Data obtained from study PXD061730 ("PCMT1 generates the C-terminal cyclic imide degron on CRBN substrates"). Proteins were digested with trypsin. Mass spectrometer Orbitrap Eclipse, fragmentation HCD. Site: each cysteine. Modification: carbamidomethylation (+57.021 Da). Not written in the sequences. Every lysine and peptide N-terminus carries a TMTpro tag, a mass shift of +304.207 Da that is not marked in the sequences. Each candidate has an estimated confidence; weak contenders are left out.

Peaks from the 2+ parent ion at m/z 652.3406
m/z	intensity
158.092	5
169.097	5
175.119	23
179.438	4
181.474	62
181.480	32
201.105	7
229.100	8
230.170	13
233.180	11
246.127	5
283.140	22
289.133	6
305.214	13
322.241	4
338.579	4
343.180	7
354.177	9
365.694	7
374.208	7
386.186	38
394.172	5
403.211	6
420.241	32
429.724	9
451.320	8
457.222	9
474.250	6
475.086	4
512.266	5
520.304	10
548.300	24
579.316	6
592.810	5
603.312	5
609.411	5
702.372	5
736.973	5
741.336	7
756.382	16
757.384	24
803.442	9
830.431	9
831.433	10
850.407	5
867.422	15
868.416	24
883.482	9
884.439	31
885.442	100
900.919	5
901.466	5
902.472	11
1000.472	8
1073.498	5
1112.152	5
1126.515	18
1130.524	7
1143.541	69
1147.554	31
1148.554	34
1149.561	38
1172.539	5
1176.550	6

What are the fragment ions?
y1 at 175.119, y3 at 403.211, y4 at 474.250, y7 at 756.382, y8 at 884.439, b1 at 420.241, b2 at 548.300, b4 at 702.372, b5 at 830.431, b6 at 901.466, y1-NH3 at 158.092, y2-NH3 at 289.133, y3-NH3 at 386.186, y4-NH3 at 457.222, y8-NH3 at 867.422, a2 at 520.304, int(QPG) at 283.140, int(PGQA) at 354.177, whole tag at 305.214

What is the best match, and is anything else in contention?
DQPGQAPMR, almost certain, 99%

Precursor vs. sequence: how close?
The calculated m/z comes out at 652.3410, for an error of -0.7 ppm.

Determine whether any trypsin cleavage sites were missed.
No missed sites.